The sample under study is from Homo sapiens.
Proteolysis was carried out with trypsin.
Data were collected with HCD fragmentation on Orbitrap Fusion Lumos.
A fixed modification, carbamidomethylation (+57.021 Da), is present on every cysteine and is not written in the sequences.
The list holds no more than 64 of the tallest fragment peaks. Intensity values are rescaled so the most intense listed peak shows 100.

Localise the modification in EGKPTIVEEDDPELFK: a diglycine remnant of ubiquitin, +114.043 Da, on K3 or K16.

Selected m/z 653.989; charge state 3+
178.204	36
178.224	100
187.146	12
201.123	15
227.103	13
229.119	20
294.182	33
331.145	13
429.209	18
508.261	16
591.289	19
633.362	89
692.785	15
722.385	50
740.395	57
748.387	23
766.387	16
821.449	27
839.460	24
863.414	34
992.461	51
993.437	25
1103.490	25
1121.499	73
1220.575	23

The modification is placed on K3, which gives EGK[GG]PTIVEEDDPELFK. y5 at 633.362, b6 at 740.395 and y9 at 1121.499 can be explained by K3 but not by K16.

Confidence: 99%
Peak annotations: y2 at 294.182 | y5 at 633.362 | y6 at 748.387 | y7 at 863.414 | y8 at 992.461 | y9 at 1121.499 | y10 at 1220.575 | y13 2+ at 766.387 | b3 at 429.209 | b6 at 740.395 | b7 at 839.460 | y9-H2O at 1103.490 | b6-H2O at 722.385 | b7-H2O at 821.449 | int VE-CO at 201.123 | int PE at 227.103 | int VE at 229.119